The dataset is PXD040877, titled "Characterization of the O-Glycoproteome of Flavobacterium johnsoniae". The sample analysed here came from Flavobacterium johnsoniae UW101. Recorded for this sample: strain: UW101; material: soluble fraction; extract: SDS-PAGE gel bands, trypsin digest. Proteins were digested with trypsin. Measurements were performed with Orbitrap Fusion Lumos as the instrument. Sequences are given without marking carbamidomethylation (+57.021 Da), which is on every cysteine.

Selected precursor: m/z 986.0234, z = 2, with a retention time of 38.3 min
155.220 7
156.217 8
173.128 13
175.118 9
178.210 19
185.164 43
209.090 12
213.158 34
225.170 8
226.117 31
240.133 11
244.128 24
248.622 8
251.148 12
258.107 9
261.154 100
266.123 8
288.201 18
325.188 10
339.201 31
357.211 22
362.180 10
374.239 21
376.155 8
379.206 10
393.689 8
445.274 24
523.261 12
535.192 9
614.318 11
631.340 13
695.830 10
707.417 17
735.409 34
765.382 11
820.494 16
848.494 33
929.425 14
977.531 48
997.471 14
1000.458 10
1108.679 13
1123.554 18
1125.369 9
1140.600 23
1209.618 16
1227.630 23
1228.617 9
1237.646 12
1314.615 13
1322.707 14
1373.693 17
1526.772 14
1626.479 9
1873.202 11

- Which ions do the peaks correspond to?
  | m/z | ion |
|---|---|
| 261.154 | y2+ |
| 374.239 | y3+ |
| 445.274 | y4+ |
| 631.340 | y6+ |
| 1123.554 | y10+ |
| 1373.693 | y12+ |
| 213.158 | b2+ |
| 357.211 | b4+ |
| 735.409 | b7+ |
| 848.494 | b8+ |
| 977.531 | b9+ |
| 1140.600 | b10+ |
| 1227.630 | b11+ |
| 614.318 | b11++ |
| 1526.772 | b14+ |
| 244.128 | y2-NH3+ |
| 339.201 | b4-H2O+ |
| 1209.618 | b11-H2O+ |
| 1322.707 | b12-H2O+ |
| 185.164 | a2+ |
| 707.417 | a7+ |
| 820.494 | a8+ |
| 251.148 | int. HL |
| 258.107 | int. ADA |
| 266.123 | int. QH |
| 379.206 | int. IQH |

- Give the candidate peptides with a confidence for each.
  VIGSIQHLEYSIADAINK (almost certain)